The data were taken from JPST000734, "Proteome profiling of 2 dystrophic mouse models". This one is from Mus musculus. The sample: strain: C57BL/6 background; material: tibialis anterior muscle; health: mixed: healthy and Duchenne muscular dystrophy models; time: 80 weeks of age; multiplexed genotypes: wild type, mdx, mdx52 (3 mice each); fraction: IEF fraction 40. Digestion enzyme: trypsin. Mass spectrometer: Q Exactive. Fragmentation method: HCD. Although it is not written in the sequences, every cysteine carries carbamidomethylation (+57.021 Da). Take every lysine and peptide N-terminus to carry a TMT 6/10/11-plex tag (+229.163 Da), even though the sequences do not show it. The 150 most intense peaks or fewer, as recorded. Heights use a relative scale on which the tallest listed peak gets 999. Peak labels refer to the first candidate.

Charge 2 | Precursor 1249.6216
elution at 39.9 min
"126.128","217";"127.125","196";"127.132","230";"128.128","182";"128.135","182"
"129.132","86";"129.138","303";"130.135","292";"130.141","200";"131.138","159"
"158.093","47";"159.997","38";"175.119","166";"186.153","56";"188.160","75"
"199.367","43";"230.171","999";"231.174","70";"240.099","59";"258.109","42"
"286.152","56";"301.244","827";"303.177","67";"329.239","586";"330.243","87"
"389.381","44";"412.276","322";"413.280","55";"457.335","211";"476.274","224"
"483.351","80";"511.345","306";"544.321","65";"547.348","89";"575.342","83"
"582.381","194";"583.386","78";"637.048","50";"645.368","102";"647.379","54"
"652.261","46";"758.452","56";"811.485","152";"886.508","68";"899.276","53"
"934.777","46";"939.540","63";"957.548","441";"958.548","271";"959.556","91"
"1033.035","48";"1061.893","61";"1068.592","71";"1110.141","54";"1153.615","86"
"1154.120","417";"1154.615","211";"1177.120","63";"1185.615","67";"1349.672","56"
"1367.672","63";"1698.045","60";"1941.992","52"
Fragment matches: nothing assigned
Proposed sequence: no peptide assigned
Measured neutral mass: 2497.229 Da